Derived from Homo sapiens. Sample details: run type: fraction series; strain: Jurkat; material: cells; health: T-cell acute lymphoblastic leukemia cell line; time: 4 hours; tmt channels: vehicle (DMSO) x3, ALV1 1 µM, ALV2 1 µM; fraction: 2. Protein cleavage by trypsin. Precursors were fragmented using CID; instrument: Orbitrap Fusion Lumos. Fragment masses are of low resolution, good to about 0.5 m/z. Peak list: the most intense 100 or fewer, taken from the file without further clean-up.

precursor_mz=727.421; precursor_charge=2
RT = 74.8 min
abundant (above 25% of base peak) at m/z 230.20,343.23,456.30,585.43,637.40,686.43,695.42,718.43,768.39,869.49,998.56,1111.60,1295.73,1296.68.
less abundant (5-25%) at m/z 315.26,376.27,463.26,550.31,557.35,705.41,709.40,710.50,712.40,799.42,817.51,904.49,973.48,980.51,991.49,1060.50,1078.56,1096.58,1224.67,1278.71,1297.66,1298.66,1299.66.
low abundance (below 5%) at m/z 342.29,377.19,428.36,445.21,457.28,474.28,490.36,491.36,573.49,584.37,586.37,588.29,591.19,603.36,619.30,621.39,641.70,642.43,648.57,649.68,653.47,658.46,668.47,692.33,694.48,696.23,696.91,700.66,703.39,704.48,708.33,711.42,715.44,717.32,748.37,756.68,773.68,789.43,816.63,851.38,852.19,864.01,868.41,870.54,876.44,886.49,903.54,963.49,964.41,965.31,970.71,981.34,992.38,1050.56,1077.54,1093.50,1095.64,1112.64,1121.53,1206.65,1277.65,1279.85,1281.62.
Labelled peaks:
376.27 → y1
463.26 → y2
550.31 → y3
637.40 → y4
768.39 → y5
869.49 → y6
998.56 → y7
1111.60 → y8
343.23 → b1
456.30 → b2
585.43 → b3
686.43 → b4
817.51 → b5
904.49 → b6
991.49 → b7
1078.56 → b8
619.30 → y4-H2O
851.38 → y6-H2O
980.51 → y7-H2O
1093.50 → y8-H2O
668.47 → b4-H2O
799.42 → b5-H2O
886.49 → b6-H2O
973.48 → b7-H2O
1060.50 → b8-H2O
315.26 → a1
428.36 → a2
557.35 → a3
658.46 → a4
789.43 → a5
718.43 → precursor-H2O^2
377.19 → y1 M+1
457.28 → b2 M+1
586.37 → b3 M+1
852.19 → y6-H2O M+1
870.54 → y6 M+1
981.34 → y7-H2O M+1
992.38 → b7 M+1
1112.64 → y8 M+1
Best hit: [+229.1629]-IIETMSSSK[+229.1629] (confidence 99%)
Modifications: a TMT 6/10/11-plex tag on the N-terminus and a TMT 6/10/11-plex tag on K9 | Elemental formula: C57[13C]8H114N12[15N]2O20S | Theoretical neutral mass: 1452.8264 Da | Matched intensity: 63% | Bonds covered: 8 of 8 | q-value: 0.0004 | Source protein: Kinesin-like protein KIF20B (KIF20B, Q96Q89) | Location: 1751-1759 | Protein's organism: Homo sapiens | Neutral mass: 1452.827 Da | Residues the ladder does not order: none